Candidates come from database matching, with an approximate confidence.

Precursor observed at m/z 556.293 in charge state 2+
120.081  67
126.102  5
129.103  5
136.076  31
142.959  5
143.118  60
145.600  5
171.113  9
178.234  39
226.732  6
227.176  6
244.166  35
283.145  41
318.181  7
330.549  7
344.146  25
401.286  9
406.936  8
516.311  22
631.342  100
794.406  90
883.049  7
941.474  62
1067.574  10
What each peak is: y3 at 401.286; y4 at 516.311; y5 at 631.342; y6 at 794.406; y7 at 941.474; b2 at 171.113; b3 at 318.181; a2 at 143.118; internal-LL at 227.176; internal-N(+0.98)DL at 344.146; immonium F at 120.081; immonium Y at 136.076
Peptide: GIFYN(+0.98)DLLR (very high, 99%)
Modified residues: deamidation on N5 | Elemental formula: C52H78N12O15 | Bond coverage: 5 of 8 | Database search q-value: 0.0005 | Species: Trichoplusia ni | Neutral mass: 1110.571 Da

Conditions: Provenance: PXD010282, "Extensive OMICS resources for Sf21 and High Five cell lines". Organisms in this study: Spodoptera frugiperda and Trichoplusia ni. The sample: strain: High Five; material: cells; extract: tryptic peptides, high pH reversed-phase prefractionated; method: MaxQuant Andromeda peak list, HCD FTMS. Digestion: trypsin. Note that fragments of known charge are reported as if singly charged.